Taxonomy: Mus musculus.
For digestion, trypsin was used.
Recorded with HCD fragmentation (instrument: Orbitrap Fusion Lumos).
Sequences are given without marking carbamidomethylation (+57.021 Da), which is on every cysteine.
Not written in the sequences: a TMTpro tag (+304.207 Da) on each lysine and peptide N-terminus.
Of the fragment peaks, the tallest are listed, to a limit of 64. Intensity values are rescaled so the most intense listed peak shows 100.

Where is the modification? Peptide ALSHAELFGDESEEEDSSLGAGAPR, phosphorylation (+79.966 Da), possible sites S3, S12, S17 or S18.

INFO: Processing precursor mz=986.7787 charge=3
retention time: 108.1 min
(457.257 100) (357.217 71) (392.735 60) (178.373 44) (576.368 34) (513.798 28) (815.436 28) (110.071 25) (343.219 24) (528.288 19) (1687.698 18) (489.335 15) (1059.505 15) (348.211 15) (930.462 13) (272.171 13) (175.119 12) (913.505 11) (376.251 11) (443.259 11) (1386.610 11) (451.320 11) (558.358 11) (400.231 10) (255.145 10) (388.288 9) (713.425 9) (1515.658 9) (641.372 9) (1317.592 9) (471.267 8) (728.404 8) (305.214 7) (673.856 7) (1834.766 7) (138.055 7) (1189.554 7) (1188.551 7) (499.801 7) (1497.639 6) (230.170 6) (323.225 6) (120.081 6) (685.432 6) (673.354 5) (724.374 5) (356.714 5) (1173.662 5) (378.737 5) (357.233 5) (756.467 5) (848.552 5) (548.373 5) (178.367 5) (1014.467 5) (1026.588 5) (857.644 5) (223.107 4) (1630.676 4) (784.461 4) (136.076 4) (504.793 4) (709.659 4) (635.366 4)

Compatible with y9 at 815.436, y10 at 930.462 and y11 at 1059.505: S12. Not compatible: S17. S12 fits y9 at 815.436, y10 at 930.462 and y11 at 1059.505; the alternative, S18, fails to. The ions b4^2 at 357.217, b5^2 at 392.735 and b6^2 at 457.257 fit S12 and not S3. The modification lies on S12, hence ALSHAELFGDES(ph)EEEDSSLGAGAPR.

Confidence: confident
Peaks accounted for: 110.071 Imm-H | 120.081 Imm-F | 175.119 y1 | 255.145 y2-17 | 272.171 y2 | 305.214 tag ion | 348.211 b4-18^2 | 357.217 b4^2 | 376.251 b1 | 392.735 b5^2 | 400.231 y4 | 457.257 b6^2 | 471.267 y5 | 489.335 b2 | 504.793 b7-18^2 | 513.798 b7^2 | 528.288 y6 | 548.373 a3 | 558.358 b3-18 | 576.368 b3 | 641.372 y7 | 673.354 b10^2 | 673.856 b10^2 isotope | 685.432 a4 | 713.425 b4 | 728.404 y8 | 756.467 a5 | 784.461 b5 | 815.436 y9 | 913.505 b6 | 930.462 y10 | 1026.588 b7 | 1059.505 y11 | 1173.662 b8 | 1188.551 y12 | 1189.554 y12 isotope | 1317.592 y13 | 1386.610 y14-98 | 1515.658 y15-98 | 1630.676 y16-98 | 1687.698 y17-98 | 1834.766 y18-98